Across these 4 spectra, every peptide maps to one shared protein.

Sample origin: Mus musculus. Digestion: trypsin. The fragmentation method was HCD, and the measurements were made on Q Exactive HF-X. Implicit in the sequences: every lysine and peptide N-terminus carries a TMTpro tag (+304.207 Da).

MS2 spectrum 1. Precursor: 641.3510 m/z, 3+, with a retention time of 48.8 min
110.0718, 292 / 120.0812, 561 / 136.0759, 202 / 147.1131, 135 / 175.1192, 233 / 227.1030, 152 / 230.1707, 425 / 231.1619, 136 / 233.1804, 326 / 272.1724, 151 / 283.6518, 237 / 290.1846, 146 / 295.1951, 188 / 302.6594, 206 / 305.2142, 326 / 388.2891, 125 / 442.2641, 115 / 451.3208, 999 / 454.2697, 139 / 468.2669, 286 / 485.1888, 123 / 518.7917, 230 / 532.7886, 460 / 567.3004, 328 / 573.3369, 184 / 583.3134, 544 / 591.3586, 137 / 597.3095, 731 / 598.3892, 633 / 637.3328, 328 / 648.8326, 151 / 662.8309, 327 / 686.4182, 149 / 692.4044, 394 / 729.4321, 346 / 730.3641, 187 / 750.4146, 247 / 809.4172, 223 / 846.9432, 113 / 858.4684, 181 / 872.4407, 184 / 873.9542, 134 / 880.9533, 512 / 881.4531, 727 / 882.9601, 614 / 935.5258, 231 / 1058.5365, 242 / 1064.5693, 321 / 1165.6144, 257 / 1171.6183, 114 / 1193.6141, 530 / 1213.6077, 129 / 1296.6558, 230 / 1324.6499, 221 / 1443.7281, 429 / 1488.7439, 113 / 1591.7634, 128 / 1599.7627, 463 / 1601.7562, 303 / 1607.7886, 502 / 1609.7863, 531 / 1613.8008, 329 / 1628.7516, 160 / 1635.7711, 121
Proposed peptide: RFTPEEEMFK, confident, 99%
Peak assignments: y1 (451.3208) | y2 (598.3892) | y3 (729.4321) | y4 (858.4684) | y7 (1213.6077) | b1++ (231.1619) | b5 (935.5258) | b5++ (468.2669) | b6 (1064.5693) | b6++ (532.7886) | b7 (1193.6141) | b7++ (597.3095) | b8 (1324.6499) | b8++ (662.8309) | y8-H2O (1296.6558) | y8-H2O++ (648.8326) | y9-H2O (1443.7281) | b2-NH3 (591.3586) | b3-NH3 (692.4044) | a7 (1165.6144) | PEEE internal (485.1888) | Imm-F (120.0812) | intact tag (305.2142)

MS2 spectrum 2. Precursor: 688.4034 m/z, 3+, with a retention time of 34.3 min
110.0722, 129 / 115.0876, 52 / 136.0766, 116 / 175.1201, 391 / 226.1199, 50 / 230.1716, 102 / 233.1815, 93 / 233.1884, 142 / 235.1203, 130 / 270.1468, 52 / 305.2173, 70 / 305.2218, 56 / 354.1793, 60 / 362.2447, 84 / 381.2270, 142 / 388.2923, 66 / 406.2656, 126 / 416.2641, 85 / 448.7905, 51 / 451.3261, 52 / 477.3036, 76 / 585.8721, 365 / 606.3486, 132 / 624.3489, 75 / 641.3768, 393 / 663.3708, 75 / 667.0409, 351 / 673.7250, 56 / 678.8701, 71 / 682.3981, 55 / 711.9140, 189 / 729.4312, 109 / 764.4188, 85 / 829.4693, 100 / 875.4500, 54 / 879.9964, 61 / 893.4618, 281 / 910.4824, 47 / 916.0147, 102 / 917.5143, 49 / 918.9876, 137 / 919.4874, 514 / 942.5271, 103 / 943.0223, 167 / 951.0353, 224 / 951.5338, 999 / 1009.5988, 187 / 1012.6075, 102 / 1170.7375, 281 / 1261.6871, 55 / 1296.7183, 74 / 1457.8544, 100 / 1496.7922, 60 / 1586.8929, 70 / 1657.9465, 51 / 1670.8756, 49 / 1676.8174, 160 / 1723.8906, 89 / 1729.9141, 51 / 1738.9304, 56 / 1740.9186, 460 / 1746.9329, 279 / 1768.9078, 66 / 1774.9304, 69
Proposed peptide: TAEGTEPKPQGAIR, confident, 99%
Peak assignments: y1 (175.1201) | y4 (416.2641) | y6 (641.3768) | y8 (1170.7375) | y8++ (585.8721) | y11 (1457.8544) | y11++ (729.4312) | y12 (1586.8929) | y13 (1657.9465) | y13++ (829.4693) | b1 (406.2656) | b2 (477.3036) | b3 (606.3486) | b4 (663.3708) | b5 (764.4188) | b6 (893.4618) | b8++ (711.9140) | y6-NH3 (624.3489) | b6-H2O (875.4500) | b12-NH3++ (879.9964) | precursor-H2O+++ (682.3981) | PQGA internal (354.1793) | intact tag (305.2173)

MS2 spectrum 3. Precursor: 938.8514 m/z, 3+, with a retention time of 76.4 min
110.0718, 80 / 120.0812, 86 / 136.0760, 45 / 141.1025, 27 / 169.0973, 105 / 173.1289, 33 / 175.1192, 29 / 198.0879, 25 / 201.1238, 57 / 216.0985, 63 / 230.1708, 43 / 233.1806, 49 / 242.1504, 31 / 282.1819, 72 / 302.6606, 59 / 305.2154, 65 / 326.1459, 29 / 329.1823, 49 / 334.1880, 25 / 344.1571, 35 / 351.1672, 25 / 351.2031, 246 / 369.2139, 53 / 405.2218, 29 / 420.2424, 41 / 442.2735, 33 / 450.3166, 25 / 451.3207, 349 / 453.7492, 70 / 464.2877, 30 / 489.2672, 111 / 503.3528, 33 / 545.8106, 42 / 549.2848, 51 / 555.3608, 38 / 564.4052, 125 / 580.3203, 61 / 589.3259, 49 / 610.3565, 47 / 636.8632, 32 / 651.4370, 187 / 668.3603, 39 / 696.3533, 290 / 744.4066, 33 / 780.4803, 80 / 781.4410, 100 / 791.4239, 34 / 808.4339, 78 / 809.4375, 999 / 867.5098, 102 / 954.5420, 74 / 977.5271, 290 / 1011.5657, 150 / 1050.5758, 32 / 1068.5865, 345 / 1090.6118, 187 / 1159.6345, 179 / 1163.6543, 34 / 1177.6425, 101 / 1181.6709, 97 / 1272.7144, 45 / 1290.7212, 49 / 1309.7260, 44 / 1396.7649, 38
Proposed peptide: DEFLPALSLQSGALGGSSESLK, confident, 99%
Peak assignments: y1 (451.3207) | y2 (564.4052) | y3 (651.4370) | y4 (780.4803) | y5 (867.5098) | y6 (954.5420) | y7 (1011.5657) | y8 (1068.5865) | y9 (1181.6709) | y11 (1309.7260) | y12 (1396.7649) | b1 (420.2424) | b2 (549.2848) | b3 (696.3533) | b4 (809.4375) | b6 (977.5271) | b7 (1090.6118) | b8 (1177.6425) | b9 (1290.7212) | y8-H2O (1050.5758) | y9-H2O (1163.6543) | b4-H2O (791.4239) | b8-H2O (1159.6345) | b9-H2O (1272.7144) | a3 (668.3603) | a4 (781.4410) | PA-CO internal (141.1025) | PA internal (169.0973) | LS-CO internal (173.1289) | QS-H2O internal (198.0879) | LS internal (201.1238) | QS internal (216.0985) | LQ internal (242.1504) | LPA internal (282.1819) | SLQ internal (329.1823) | QSGA internal (344.1571) | PALS internal (369.2139) | PALSLQ internal (610.3565) | Imm-F (120.0812) | intact tag (305.2154)

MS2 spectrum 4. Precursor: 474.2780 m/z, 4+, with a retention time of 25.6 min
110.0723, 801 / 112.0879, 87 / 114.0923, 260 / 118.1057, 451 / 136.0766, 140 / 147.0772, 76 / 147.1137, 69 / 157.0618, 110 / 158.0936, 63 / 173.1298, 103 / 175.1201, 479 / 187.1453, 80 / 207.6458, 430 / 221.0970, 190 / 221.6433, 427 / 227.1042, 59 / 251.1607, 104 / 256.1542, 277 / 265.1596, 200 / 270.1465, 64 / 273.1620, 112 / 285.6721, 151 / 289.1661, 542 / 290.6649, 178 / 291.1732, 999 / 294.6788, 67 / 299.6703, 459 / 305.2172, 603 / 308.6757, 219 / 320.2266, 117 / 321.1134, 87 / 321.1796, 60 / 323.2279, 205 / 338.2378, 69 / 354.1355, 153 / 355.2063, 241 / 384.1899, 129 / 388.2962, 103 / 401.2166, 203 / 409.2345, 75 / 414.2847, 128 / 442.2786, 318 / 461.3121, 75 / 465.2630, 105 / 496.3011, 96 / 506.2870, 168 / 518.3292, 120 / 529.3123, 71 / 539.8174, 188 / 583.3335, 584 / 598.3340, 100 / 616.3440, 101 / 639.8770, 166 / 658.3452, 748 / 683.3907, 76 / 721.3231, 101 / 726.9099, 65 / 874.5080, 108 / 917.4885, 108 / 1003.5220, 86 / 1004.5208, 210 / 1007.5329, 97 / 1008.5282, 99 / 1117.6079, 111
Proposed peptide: HSSLSSSAKPER, confident, 99%
Peak assignments: y1 (175.1201) | y3 (401.2166) | y6++ (496.3011) | y7++ (539.8174) | y8++ (583.3335) | y9++ (639.8770) | y10++ (683.3907) | y11++ (726.9099) | b1 (442.2786) | b1++ (221.6433) | b2 (529.3123) | b2++ (265.1596) | b3 (616.3440) | b3++ (308.6757) | y1-NH3 (158.0936) | y3-NH3 (384.1899) | b2-H2O++ (256.1542) | b3-H2O (598.3340) | b3-H2O++ (299.6703) | a1 (414.2847) | Imm-H (110.0723) | Imm-R-NH3 (112.0879) | intact tag (305.2172)

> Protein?
Ankyrin-2 (Ank2, Q8C8R3).